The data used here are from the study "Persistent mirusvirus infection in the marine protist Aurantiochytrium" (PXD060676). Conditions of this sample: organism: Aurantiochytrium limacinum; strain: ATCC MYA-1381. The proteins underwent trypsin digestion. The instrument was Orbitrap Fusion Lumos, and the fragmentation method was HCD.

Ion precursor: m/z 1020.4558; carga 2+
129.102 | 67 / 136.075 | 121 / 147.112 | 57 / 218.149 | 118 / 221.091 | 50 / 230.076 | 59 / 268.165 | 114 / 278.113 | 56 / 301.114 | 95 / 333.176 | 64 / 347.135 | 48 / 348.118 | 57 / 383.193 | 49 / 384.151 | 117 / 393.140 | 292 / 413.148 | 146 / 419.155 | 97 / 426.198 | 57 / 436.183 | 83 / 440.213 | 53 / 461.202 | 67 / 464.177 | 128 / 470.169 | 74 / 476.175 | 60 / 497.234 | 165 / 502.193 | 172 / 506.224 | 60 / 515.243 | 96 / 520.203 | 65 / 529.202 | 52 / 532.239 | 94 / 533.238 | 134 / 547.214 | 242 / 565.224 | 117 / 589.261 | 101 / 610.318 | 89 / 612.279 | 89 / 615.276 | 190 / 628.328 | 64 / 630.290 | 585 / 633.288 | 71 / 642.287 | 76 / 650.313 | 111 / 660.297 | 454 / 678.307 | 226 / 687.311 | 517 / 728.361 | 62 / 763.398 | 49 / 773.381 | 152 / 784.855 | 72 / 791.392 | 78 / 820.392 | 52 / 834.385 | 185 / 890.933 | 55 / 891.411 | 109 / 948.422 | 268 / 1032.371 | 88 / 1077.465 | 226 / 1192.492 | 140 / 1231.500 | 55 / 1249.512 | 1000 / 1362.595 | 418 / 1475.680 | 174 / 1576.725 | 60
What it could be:
1. YGGDATLIGDEGGFGPPCDAK | 99%
Error: +1.4 ppm
Bonds covered: 18 of 20
Neutral mass: 2038.897 Da
Labelled peaks: y1-18 = 129.10; immonium Y = 136.08; y1 = 147.11; y2 = 218.15; b2 = 221.09; internal GGD = 230.08; b3 = 278.11; internal GGDA = 301.11; y3 = 333.18; b4 = 393.14; internal PPCD = 413.15; y4-17 = 419.16; y4 = 436.18; b5 = 464.18; y5 = 533.24; b6-18 = 547.21; b6 = 565.22; y6-18 = 612.28; y6 = 630.29; a7 = 650.31; b7-18 = 660.30; b7 = 678.31; y7 = 687.31; a8 = 763.40; b8-18 = 773.38; b8 = 791.39; y8 = 834.39; y10 = 948.42; y11 = 1077.47; y12 = 1192.49; y13-18 = 1231.50; y13 = 1249.51; y14 = 1362.60; y15 = 1475.68; y16 = 1576.73